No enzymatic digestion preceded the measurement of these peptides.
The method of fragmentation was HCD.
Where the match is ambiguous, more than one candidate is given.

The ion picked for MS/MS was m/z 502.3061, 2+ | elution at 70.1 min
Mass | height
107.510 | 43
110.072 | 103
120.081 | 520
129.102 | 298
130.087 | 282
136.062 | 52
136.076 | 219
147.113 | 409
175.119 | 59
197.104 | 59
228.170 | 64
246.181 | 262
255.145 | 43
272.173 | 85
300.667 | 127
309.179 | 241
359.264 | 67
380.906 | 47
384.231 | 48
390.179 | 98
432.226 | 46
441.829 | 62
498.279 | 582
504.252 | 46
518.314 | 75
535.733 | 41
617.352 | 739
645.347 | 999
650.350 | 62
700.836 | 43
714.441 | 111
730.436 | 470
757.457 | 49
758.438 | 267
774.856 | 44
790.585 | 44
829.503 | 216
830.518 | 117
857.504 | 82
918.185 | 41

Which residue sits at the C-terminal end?
K, lysine.

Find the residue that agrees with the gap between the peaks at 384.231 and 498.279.
The gap comes to 114.048. The residue that fits is asparagine (N), residue mass 114.043.

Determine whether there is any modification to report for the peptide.
Negative.

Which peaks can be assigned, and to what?
147.113 → y1
246.181 → y2
359.264 → y3
384.231 → b4
498.279 → b5
645.347 → b6
758.438 → b7
857.504 → b8
129.102 → y1-H2O
130.087 → y1-NH3
228.170 → y2-H2O
197.104 → b2-NH3
617.352 → a6
730.436 → a7
829.503 → a8
432.226 → IGNF internal
120.081 → immonium F

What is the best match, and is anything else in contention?
GRIGNFIVK - 99%

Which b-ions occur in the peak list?
b4, b5, b6, b7 and b8.

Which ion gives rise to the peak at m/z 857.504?
m/z 857.504: b8, the first 8 residues (GRIGNFIV), charge 1+.

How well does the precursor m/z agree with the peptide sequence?
+0.2 ppm, based on a calculated m/z of 502.3060.